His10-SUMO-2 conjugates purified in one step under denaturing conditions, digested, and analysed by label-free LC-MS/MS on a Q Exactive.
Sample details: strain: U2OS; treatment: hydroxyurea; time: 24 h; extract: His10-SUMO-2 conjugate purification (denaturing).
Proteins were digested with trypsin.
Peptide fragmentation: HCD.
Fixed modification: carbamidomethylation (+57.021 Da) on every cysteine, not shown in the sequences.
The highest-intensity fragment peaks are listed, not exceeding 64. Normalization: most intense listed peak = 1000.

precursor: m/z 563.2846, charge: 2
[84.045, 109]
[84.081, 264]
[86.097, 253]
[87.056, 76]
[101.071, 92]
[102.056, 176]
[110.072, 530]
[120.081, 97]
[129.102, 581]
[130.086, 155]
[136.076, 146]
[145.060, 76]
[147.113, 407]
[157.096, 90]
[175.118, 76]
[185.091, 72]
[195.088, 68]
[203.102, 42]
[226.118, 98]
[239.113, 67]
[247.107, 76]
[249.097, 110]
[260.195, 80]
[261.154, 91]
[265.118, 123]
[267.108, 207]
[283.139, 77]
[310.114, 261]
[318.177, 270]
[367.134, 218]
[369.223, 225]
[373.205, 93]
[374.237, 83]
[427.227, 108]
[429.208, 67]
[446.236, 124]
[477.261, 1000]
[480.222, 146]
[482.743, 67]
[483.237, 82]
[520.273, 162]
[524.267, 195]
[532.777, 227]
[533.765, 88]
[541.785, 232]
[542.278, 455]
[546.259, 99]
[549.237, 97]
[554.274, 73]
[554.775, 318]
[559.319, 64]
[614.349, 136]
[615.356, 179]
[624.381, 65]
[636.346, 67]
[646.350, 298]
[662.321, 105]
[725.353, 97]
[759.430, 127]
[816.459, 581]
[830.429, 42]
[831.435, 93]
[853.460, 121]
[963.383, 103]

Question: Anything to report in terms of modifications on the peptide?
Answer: Yes. Mods: carbamylation on the N-terminus.

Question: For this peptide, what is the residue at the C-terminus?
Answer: Lysine (K)

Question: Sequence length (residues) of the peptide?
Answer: 10 amino acid residues.

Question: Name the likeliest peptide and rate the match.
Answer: (+43.01)-EHGLSIQGNK
Chance of being right: 99%

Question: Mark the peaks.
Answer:
477.261 → y9²⁺
129.102 → y1-H2O
816.459 → y8
110.072 → immonium H
147.113 → y1
554.775 → prec-NH3²⁺
646.350 → y6
318.177 → y3
84.081 → immonium K-NH3
310.114 → b2
86.097 → immonium L/I
367.134 → b3
102.056 → immonium E
130.086 → y1-NH3
480.222 → b4
759.430 → y7
446.236 → y4
84.045 → immonium E-H2O
662.321 → b6-H2O
549.237 → b5-H2O
101.071 → immonium Q
261.154 → y2
87.056 → immonium N
145.060 → a1
554.274 → prec-H2O²⁺
195.088 → int. HG
429.208 → y4-NH3
559.319 → y5